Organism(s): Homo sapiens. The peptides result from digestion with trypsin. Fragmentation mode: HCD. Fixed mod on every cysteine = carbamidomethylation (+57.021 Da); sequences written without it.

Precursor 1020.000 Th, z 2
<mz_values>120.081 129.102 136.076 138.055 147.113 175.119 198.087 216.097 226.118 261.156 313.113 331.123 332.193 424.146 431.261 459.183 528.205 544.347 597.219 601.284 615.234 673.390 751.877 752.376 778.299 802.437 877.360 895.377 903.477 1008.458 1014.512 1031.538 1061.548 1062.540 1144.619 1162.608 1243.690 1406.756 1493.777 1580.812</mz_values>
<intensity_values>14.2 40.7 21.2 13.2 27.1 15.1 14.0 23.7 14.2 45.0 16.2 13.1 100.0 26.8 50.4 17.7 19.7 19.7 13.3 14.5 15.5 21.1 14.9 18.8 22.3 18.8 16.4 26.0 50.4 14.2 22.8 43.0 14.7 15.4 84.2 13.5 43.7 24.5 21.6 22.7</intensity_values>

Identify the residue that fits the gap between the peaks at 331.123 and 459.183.
Spacing 128.060 -> glutamine (Q), residue mass 128.059.

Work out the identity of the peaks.
147.113: y1 | 261.156: y2 | 332.193: y3 | 431.261: y4 | 544.347: y5 | 673.390: y6 | 802.437: y7 | 903.477: y8 | 1031.538: y9 | 1144.619: y10 | 1243.690: y11 | 1406.756: y12 | 1493.777: y13 | 1580.812: y14 | 331.123: b4 | 459.183: b5 | 895.377: b9 | 1008.458: b10 | 129.102: y1-H2O | 1014.512: y9-NH3 | 313.113: b4-H2O | 528.205: b6-H2O | 615.234: b7-H2O | 778.299: b8-H2O | 877.360: b9-H2O | 216.097: a3 | 136.076: Imm-Y

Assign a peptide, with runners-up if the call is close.
Q[Deamidated]GGSQSSYVLQTEELVANK
P(correct): 98%

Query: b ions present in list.
b4, b5, b9 and b10.

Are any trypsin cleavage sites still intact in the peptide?
Zero missed sites.